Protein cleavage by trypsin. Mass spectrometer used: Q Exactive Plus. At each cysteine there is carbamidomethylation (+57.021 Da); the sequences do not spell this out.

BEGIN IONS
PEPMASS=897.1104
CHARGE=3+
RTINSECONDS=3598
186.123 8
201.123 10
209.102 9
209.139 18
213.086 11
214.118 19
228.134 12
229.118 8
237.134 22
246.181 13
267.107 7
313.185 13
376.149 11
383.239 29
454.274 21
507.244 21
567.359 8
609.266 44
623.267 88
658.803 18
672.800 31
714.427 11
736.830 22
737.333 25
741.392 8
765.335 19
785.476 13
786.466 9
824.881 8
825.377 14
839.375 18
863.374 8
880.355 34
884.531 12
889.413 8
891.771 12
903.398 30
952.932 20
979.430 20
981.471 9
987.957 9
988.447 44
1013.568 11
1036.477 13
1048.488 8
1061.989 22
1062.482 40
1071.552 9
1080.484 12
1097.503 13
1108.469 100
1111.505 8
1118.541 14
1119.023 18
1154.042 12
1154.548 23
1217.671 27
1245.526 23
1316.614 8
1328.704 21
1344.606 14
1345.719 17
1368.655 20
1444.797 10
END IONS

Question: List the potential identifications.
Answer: GYCDRIDVEHVQGFEVAFLAHVK, near certain, 99%

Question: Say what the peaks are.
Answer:
* 1108.469 = b9
* 623.267 = b10 2+
* 988.447 = b17 2+
* 1062.482 = b18 2+ isotope
* 880.355 = b7
* 672.800 = b11 2+
* 903.398 = b15 2+
* 383.239 = y3
* 1217.671 = y11
* 737.333 = a6
* 1245.526 = b10
* 1154.548 = b20 2+ isotope
* 736.830 = b12 2+
* 237.134 = internal HV
* 1061.989 = b18 2+
* 454.274 = y4
* 1328.704 = y12-NH3
* 979.430 = b8
* 952.932 = b16 2+
* 765.335 = b6
* 209.139 = internal HV-CO
* 1345.719 = y12
* 1344.606 = b11
* 246.181 = y2
* 1154.042 = b20 2+
* 228.134 = internal VQ
* 884.531 = y8
* 1013.568 = y9
* 714.427 = y6
* 1444.797 = y13
* 201.123 = internal ID-CO
* 209.102 = internal AH
* 567.359 = y5
* 229.118 = internal ID
* 267.107 = internal EH

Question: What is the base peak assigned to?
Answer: m/z 1108.469 is identified as b9, representing the first 9 residues (GYCDRIDVE), charge 1+.

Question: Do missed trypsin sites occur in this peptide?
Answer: The peptide has 1, after R5.

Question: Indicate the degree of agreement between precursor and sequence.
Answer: The m/z should be 897.1112 in theory, so the error is -0.9 ppm.

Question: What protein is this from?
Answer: ATP synthase subunit alpha (PTTT1_LOCUS15819, A0A8J9S2W4), residues 463 to 485 (not unique: other genes encoding it, 1).